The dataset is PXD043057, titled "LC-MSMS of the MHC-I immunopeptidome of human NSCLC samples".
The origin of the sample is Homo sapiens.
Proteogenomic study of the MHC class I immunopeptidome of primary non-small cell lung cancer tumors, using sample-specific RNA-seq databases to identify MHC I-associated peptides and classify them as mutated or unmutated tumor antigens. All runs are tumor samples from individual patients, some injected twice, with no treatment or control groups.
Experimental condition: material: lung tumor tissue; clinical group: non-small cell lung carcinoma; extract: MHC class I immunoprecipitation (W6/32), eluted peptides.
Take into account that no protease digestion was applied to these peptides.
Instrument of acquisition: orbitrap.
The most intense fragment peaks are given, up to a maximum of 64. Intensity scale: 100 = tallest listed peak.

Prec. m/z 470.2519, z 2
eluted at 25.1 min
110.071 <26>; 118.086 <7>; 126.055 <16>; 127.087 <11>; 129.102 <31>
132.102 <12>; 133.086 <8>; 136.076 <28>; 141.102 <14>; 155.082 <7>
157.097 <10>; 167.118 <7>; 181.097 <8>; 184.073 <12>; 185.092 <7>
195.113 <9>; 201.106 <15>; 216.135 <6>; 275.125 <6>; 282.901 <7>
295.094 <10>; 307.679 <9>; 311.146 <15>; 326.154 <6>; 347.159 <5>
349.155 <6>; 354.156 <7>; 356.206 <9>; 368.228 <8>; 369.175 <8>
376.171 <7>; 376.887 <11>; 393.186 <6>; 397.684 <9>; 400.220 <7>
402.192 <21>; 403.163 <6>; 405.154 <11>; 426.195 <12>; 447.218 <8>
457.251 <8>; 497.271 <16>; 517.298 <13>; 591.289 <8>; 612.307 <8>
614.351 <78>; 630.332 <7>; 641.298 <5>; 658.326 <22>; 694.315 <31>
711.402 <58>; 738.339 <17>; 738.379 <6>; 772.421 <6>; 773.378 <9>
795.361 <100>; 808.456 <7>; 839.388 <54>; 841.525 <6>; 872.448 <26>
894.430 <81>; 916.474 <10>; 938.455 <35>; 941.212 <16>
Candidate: MPPPPSSKV, high, 99%
PTMs: none | Formula: C42H70N10O12S | Theoretical neutral mass: 938.4895 Da | Precursor mass error: -0.3 ppm | Explained intensity: 22% | Cleavages seen: 5 of 8 | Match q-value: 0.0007 | Source protein: Centriolin (CNTRL, Q7Z7A1) | Order not fixed by the main ion series: P5-K8
Annotated peaks:
110.071 <26> (n/a); 118.086 <7> (y1+); 126.055 <16> (n/a); 127.087 <11> (n/a); 129.102 <31> (n/a)
132.102 <12> (n/a); 133.086 <8> (n/a); 136.076 <28> (n/a); 141.102 <14> (n/a); 155.082 <7> (n/a)
157.097 <10> (n/a); 167.118 <7> (n/a); 181.097 <8> (n/a); 184.073 <12> (n/a); 185.092 <7> (n/a)
195.113 <9> (n/a); 201.106 <15> (a2+); 216.135 <6> (n/a); 275.125 <6> (n/a); 282.901 <7> (n/a)
295.094 <10> (n/a); 307.679 <9> (y6++); 311.146 <15> (n/a); 326.154 <6> (b3+); 347.159 <5> (n/a)
349.155 <6> (n/a); 354.156 <7> (n/a); 356.206 <9> (y7++); 368.228 <8> (n/a); 369.175 <8> (int. PPSS)
376.171 <7> (n/a); 376.887 <11> (n/a); 393.186 <6> (n/a); 397.684 <9> (n/a); 400.220 <7> (int. PSSK)
402.192 <21> (n/a); 403.163 <6> (n/a); 405.154 <11> (n/a); 426.195 <12> (n/a); 447.218 <8> (n/a)
457.251 <8> (n/a); 497.271 <16> (int. PPSSK); 517.298 <13> (y5+); 591.289 <8> (n/a); 612.307 <8> (n/a)
614.351 <78> (y6+); 630.332 <7> (n/a); 641.298 <5> (n/a); 658.326 <22> (n/a); 694.315 <31> (n/a)
711.402 <58> (y7+); 738.339 <17> (n/a); 738.379 <6> (n/a); 772.421 <6> (n/a); 773.378 <9> (n/a)
795.361 <100> (n/a); 808.456 <7> (y8+); 839.388 <54> (n/a); 841.525 <6> (n/a); 872.448 <26> (n/a)
894.430 <81> (n/a); 916.474 <10> (n/a); 938.455 <35> (n/a); 941.212 <16> (n/a)